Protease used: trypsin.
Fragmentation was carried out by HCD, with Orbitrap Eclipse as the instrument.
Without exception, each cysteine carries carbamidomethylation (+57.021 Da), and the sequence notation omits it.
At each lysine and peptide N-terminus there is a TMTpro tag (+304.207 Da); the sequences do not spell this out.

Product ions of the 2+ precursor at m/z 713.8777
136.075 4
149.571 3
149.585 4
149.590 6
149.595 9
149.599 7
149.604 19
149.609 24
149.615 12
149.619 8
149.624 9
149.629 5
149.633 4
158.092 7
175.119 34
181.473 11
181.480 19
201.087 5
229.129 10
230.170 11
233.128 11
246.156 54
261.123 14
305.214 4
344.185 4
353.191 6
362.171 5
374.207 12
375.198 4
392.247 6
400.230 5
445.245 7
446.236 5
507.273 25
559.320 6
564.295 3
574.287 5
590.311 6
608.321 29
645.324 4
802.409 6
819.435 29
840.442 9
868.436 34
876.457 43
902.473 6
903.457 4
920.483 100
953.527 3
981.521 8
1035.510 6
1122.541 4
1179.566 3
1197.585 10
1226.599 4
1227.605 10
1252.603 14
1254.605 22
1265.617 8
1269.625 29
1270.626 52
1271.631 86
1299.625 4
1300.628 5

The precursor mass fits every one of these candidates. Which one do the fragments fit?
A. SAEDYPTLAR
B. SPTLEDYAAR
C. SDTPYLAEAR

C. For the b and y ions, the match counts are 4 for A, 4 for B and 13 for C.

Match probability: 99%
Peaks accounted for: y8 (920.483); y2 (246.156); b5 (868.436); y1 (175.119); y7 (819.435); b3 (608.321); b2 (507.273); internal-PY (261.123); internal-PYL (374.207); internal-PY-CO (233.128); y2-NH3 (229.129); a5 (840.442); b6 (981.521); y1-NH3 (158.092); internal-PYLA (445.245); b1 (392.247); y9 (1035.510); b3-H2O (590.311); y5 (559.320); y7-NH3 (802.409); y8-H2O (902.473); y4 (446.236); internal-PYLAE (574.287); internal-AE (201.087); internal-TPY (362.171); imm(Y) (136.075); cleaved tag (305.214); internal-PYLAEA (645.324); y8-NH3 (903.457); y3 (375.198); a6 (953.527)